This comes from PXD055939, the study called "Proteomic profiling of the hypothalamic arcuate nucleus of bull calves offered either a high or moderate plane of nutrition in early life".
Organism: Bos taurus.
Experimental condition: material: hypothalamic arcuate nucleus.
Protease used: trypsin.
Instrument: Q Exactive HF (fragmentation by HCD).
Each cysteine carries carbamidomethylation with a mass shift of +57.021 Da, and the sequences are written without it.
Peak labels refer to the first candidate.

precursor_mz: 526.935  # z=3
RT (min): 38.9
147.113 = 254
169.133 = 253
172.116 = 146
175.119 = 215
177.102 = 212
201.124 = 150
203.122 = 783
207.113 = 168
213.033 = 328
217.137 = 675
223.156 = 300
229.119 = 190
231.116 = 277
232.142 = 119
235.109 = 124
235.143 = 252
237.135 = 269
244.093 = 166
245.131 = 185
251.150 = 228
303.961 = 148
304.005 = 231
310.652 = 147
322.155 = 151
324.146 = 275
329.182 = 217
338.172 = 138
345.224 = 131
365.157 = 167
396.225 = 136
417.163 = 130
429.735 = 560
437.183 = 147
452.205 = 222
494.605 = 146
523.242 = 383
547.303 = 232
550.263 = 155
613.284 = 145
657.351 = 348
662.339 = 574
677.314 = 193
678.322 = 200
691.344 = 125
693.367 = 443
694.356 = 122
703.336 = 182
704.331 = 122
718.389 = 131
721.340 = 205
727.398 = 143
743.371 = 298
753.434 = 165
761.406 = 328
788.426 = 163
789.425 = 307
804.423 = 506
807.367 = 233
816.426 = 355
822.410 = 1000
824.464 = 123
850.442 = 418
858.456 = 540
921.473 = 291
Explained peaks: 147.113 (y1 +K); 547.303 (y5); 662.339 (y6 +D); 761.406 (y7 +V); 858.456 (y8 +P); 429.735 (y8++); 324.146 (b2 +WH); 452.205 (b3 +Q); 523.242 (b4 +A); 310.652 (b5++ +P); 721.340 (b6 +T); 703.336 (b6-H2O); 417.163 (int. DTEA); 613.284 (int. PVDTEA)
Possible peptides:
- WHQAPTPVDTEAVK (prob. 99%)
Molecular formula: C71H107N19O22; Theoretical neutral mass: 1577.7838 Da; Share of listed intensity explained: 25%; Cleavages seen: 9 of 13; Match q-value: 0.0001; Protein's organism: Bos taurus; Order not shown by the fragments: W1-H2, T10-V13
Another precursor seems to contribute: MLEQLDM[Oxidation]R [z=2] - 175.119 (y1); 245.131 (b2); 322.155 (y2); 437.183 (y3); 550.263 (y4); 678.322 (y5); 807.367 (y6)